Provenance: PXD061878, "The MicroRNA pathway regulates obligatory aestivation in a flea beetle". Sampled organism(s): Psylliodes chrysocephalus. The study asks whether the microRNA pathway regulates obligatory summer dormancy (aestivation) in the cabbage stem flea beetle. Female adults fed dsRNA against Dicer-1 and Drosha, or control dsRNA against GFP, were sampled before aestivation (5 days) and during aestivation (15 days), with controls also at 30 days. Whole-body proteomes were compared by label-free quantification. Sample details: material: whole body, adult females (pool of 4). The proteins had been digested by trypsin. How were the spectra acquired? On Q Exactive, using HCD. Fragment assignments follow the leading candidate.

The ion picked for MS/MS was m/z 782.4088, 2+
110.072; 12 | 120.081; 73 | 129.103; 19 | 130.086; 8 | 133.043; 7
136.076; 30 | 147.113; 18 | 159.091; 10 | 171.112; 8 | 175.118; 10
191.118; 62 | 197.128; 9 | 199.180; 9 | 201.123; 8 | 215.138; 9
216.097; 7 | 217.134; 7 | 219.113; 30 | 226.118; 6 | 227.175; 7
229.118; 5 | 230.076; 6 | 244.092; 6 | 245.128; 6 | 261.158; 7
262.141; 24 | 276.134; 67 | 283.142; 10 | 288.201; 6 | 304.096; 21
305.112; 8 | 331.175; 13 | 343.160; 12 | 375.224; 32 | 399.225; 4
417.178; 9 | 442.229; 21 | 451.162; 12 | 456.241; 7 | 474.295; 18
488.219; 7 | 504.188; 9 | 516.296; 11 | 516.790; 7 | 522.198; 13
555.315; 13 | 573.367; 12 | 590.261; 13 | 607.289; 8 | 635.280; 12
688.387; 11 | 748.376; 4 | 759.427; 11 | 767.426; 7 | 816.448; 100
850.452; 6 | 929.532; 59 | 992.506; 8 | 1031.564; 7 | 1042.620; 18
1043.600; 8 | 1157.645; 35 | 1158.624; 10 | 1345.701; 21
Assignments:
mz,ion
147.113,y1 +K
262.141,y2 +D
375.224,y3 +I
474.295,y4 +V
573.367,y5 +V
688.387,y6 +D
759.427,y7 +A
816.448,y8 +G
929.532,y9 +L
1042.620,y10 +L
1157.645,y11 +D
1345.701,y13 +GM
219.113,b2 +AF
276.134,b3 +G
522.198,b5 +MD
635.280,b6 +L
748.376,b7 +L
129.103,y1-H2O
130.086,y1-NH3
504.188,b5-H2O
191.118,a2
607.289,a6
171.112,int. LG
199.180,int. LL-CO
201.123,int. DL-CO
227.175,int. LL
229.118,int. DL
244.092,int. GAD
304.096,int. GMD
343.160,int. GADV
399.225,int. DLLG
417.178,int. GMDL
120.081,Imm-F
Match: AFGMDLLGADVVIDK
Reliability: 0.99
Formula: C70H114N16O22S
Calculated monoisotopic mass: 1562.8014 Da
Error: +1.0 ppm
Matched intensity: 71%
Backbone bonds with an ion: 13 of 14
Protein match: Inositol-tetrakisphosphate 1-kinase (PSYICH_LOCUS12917, A0A9P0GDB1)
Protein's organism: Psylliodes chrysocephalus
Precursor neutral mass: 1562.803 Da